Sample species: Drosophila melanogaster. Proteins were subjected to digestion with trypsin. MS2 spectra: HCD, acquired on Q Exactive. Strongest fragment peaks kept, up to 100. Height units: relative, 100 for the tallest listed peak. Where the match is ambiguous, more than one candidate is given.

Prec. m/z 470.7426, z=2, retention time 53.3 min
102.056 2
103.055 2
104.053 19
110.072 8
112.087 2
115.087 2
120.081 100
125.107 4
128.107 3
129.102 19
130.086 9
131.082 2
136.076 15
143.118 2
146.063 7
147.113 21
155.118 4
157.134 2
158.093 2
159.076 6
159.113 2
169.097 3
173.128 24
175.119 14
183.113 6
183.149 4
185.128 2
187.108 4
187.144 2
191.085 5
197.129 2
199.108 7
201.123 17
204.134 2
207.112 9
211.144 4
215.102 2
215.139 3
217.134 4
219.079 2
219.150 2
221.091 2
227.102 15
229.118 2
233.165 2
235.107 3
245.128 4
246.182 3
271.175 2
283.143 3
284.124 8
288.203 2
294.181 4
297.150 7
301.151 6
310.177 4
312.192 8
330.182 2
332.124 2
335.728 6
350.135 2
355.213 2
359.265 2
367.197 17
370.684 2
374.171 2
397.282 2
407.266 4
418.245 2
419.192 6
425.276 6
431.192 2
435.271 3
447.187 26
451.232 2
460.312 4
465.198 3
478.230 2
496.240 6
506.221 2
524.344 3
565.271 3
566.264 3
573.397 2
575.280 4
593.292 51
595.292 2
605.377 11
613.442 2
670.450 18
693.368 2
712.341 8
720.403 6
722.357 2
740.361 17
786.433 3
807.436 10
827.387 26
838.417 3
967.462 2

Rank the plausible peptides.
ISMDTFVK - strong

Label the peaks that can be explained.
147.113	y1
246.182	y2
740.361	y6
370.684	y6++
827.387	y7
201.123	b2
447.187	b4
129.102	y1-H2O
130.086	y1-NH3
722.357	y6-H2O
183.113	b2-H2O
173.128	a2
419.192	a4
104.053	M immonium
120.081	F immonium

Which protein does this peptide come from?
Probable lysine-specific demethylase 4B (Kdm4B, Q9V6L0), residues 313 to 320; the same sequence is also encoded elsewhere (other genes: 2).

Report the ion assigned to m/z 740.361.
At m/z 740.361 the ion is y6, which denotes the last 6 residues (MDTFVK), charge 1+.